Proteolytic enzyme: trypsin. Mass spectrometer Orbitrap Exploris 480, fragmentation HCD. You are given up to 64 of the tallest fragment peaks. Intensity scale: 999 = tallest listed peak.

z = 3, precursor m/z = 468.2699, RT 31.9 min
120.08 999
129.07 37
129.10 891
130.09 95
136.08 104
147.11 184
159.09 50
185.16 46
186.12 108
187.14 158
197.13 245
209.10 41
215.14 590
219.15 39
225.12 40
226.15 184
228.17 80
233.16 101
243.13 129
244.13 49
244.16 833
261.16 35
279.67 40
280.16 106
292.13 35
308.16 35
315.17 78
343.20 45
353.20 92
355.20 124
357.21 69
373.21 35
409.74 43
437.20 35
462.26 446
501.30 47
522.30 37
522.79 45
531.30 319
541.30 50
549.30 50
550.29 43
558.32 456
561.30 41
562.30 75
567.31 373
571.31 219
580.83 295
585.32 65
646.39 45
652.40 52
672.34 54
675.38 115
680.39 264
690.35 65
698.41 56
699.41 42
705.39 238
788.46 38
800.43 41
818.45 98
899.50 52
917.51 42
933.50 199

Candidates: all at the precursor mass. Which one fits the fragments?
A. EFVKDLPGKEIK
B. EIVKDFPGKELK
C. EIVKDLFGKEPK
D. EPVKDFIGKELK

(C)

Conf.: very high, 99%
Assignments:
Imm-F: 120.08
y1-18: 129.10
y1-17: 130.09
y1: 147.11
internal-GK: 186.12
a2: 215.14
b2-18: 225.12
y2-18: 226.15
internal-VK: 228.17
internal-LF-28: 233.16
b2: 243.13
y2: 244.16
internal-LF: 261.16
y5^2: 279.67
internal-GKE: 315.17
internal-VKD: 343.20
y6^2: 353.20
y3-18: 355.20
internal-KDL: 357.21
y3: 373.21
y7^2: 409.74
precursor-18^3: 462.26
y4: 501.30
y9-18^2: 522.30
y9-17^2: 522.79
y9^2: 531.30
y5-17: 541.30
y5: 558.32
b5-18: 567.31
b10-18^2: 571.31
y10^2: 580.83
b5: 585.32
b6-18: 680.39
b6: 698.41
y6: 705.39
y8: 933.50